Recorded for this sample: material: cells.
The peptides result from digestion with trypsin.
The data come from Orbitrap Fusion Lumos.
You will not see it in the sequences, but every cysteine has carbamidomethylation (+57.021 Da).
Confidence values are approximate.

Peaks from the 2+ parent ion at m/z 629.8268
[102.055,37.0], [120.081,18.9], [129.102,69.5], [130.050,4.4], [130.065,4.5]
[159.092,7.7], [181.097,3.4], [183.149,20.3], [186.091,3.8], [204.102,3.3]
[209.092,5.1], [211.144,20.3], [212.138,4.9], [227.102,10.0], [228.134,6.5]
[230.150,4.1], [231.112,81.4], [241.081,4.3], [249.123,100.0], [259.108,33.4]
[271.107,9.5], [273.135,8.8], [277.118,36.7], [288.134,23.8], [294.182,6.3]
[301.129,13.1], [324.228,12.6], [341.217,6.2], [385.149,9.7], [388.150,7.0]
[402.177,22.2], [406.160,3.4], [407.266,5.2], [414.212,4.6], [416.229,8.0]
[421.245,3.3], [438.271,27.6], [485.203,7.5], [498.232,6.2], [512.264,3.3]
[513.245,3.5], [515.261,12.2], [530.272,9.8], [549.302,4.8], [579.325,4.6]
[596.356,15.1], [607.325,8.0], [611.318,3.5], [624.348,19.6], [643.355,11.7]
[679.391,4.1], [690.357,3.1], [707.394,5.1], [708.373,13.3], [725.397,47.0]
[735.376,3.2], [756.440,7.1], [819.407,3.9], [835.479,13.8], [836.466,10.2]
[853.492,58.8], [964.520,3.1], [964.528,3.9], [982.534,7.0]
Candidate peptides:
#1 EFEPLPNWVK: 90%
Cleavages seen: 4 of 9 | Order not shown by the fragments: E1-F2, P6-K10
Fragment ions:
ion	m/z
a2	249.123
y1-H2O	129.102
y7	853.492
a1	102.055
b2	277.118
b2-H2O	259.108
imm(F)	120.081
y5	643.355
y7-NH3	836.466
imm(W)	159.092
b4-H2O	485.203
y6	756.440
b3-H2O	388.150
y8	982.534
y8-H2O	964.528
b3	406.160